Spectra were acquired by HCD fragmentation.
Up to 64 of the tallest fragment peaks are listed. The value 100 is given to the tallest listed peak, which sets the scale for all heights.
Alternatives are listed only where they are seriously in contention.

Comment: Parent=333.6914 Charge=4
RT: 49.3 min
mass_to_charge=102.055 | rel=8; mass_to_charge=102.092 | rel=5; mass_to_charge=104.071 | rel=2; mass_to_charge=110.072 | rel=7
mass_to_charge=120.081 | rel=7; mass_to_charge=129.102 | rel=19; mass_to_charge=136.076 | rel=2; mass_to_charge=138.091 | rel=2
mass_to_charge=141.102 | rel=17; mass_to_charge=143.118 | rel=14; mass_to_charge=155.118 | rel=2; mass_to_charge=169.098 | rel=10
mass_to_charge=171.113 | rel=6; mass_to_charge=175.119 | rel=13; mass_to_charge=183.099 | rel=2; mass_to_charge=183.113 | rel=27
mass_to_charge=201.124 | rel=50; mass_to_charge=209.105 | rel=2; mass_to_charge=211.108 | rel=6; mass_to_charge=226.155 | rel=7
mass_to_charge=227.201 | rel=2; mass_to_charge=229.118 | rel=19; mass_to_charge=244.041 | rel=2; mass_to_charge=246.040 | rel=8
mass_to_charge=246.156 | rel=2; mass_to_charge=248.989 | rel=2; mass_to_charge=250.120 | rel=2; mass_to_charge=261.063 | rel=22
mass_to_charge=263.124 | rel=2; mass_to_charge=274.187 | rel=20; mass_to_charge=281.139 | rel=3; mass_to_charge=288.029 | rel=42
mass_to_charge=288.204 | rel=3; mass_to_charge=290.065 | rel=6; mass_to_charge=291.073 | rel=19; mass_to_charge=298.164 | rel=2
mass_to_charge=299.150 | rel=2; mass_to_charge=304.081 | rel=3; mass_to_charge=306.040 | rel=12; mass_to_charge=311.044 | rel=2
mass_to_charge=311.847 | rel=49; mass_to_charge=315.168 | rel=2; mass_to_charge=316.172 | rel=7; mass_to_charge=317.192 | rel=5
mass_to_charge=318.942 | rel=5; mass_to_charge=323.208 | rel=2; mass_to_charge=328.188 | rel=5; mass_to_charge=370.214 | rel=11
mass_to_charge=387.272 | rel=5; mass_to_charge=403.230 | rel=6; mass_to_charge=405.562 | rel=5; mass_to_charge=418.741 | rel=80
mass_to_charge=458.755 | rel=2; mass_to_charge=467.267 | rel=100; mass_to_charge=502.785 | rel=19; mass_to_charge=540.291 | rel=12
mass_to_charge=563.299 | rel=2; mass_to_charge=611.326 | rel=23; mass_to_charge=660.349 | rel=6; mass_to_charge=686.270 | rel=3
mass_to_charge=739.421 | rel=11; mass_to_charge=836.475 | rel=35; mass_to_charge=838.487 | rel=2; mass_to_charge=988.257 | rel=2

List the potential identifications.
VEVAPPKAHEVR
Chance of being right: 0.99

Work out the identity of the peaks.
- 102.055: imm. E
- 110.072: imm. H
- 141.102: int(AP-CO)
- 143.118: int(VA-CO)
- 169.098: int(AP)
- 171.113: int(VA)
- 175.119: y1+
- 201.124: a2+
- 209.105: int(AH)
- 211.108: b2-H2O+
- 226.155: int(PK)
- 229.118: b2+
- 274.187: y2+
- 311.847: y8+++
- 323.208: int(PPK)
- 328.188: b3+
- 370.214: y6++
- 403.230: y3+
- 418.741: y7++
- 458.755: y8-NH3++
- 467.267: y8++
- 502.785: y9++
- 540.291: y4+
- 611.326: y5+
- 660.349: int(PPKAHE)
- 739.421: y6+
- 836.475: y7+